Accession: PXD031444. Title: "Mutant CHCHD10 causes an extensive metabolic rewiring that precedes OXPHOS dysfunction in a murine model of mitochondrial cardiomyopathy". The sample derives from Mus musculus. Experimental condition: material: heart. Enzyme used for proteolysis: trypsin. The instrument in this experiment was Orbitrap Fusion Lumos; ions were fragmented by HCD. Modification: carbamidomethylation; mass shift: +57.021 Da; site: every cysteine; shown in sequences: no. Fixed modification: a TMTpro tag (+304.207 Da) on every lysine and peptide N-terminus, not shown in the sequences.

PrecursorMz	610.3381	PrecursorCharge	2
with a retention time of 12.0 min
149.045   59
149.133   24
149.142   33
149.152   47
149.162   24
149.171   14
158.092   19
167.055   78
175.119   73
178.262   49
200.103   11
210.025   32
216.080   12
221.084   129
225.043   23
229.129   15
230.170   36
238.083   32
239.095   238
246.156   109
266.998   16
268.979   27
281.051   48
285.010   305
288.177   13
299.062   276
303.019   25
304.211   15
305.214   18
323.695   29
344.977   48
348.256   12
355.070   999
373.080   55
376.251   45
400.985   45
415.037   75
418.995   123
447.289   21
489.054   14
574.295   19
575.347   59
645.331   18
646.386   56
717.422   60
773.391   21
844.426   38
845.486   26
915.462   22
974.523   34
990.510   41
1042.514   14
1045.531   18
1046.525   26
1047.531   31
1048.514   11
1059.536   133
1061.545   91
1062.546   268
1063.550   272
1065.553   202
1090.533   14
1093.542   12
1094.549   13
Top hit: AAQAAQEAR, probability 0.90
Modified residues: only the fixed ones; Molecular formula: C44[13C]7H87N15[15N]2O17; Monoisotopic mass: 1218.6641 Da; Mass error: -2.0 ppm; Explained intensity: 13%; Bond coverage: 8 of 8; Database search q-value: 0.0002; Protein match: Plasmalemma vesicle-associated protein (Plvap, Q91VC4); Location: 311-319; Order not fixed by the main ion series: none
Annotation:
149.045   59 = ?
149.133   24 = ?
149.142   33 = ?
149.152   47 = ?
149.162   24 = ?
149.171   14 = ?
158.092   19 = y1-17
167.055   78 = ?
175.119   73 = y1
178.262   49 = ?
200.103   11 = ?
210.025   32 = ?
216.080   12 = ?
221.084   129 = ?
225.043   23 = ?
229.129   15 = y2-17
230.170   36 = ?
238.083   32 = ?
239.095   238 = ?
246.156   109 = y2
266.998   16 = ?
268.979   27 = ?
281.051   48 = ?
285.010   305 = ?
288.177   13 = ?
299.062   276 = ?
303.019   25 = ?
304.211   15 = ?
305.214   18 = cleaved tag
323.695   29 = ?
344.977   48 = ?
348.256   12 = a1
355.070   999 = ?
373.080   55 = ?
376.251   45 = b1
400.985   45 = ?
415.037   75 = ?
418.995   123 = ?
447.289   21 = b2
489.054   14 = ?
574.295   19 = y5
575.347   59 = b3
645.331   18 = y6
646.386   56 = b4
717.422   60 = b5
773.391   21 = y7
844.426   38 = y8
845.486   26 = b6
915.462   22 = ?
974.523   34 = b7
990.510   41 = ?
1042.514   14 = ?
1045.531   18 = ?
1046.525   26 = ?
1047.531   31 = ?
1048.514   11 = ?
1059.536   133 = ?
1061.545   91 = ?
1062.546   268 = ?
1063.550   272 = ?
1065.553   202 = ?
1090.533   14 = ?
1093.542   12 = ?
1094.549   13 = ?